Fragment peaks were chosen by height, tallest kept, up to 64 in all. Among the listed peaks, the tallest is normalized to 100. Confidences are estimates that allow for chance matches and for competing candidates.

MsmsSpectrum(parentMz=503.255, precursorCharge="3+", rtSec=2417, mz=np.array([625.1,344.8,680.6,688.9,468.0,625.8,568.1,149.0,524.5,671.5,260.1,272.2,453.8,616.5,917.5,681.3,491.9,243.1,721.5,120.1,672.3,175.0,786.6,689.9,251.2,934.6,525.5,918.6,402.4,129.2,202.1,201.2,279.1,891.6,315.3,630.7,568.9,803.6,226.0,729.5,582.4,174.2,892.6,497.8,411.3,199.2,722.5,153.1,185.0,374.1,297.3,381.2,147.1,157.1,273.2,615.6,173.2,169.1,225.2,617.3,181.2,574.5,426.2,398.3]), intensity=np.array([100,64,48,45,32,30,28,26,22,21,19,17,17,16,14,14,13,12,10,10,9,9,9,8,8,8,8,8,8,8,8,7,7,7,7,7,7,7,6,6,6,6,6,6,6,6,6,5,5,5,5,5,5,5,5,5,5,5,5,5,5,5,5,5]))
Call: MQNSIMDFLRPR (0.99)
Modifications: none | Elemental formula: C64H106N20O18S2 | Calculated monoisotopic mass: 1506.7435 Da | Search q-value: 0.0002 | Precursor neutral mass: 1506.743 Da | Order taken from the database: D7-R10
Ions assigned: 175.0 is y1, 272.2 is y2, 803.6 is y6, 934.6 is y7, 468.0 is y7^2, 524.5 is y8^2, 568.1 is y9^2, 625.1 is y10^2, 688.9 is y11^2, 260.1 is b2, 374.1 is b3, 157.1 is y1-H2O, 671.5 is y5-NH3, 917.5 is y7-NH3, 243.1 is b2-NH3, 120.1 is imm. F, 918.6 is y7-NH3+i

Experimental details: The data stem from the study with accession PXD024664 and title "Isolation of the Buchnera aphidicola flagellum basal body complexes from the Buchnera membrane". Sample organism: Buchnera aphidicola str. APS (Acyrthosiphon pisum). Recorded for this sample: strain: APS (symbiont of Acyrthosiphon pisum); material: Buchnera cells isolated from pea aphids; host: Acyrthosiphon pisum line LSR1, 4th instar. Protein cleavage by trypsin. Run on Orbitrap Fusion. Low-resolution MS/MS; allow 0.5 m/z on fragment masses.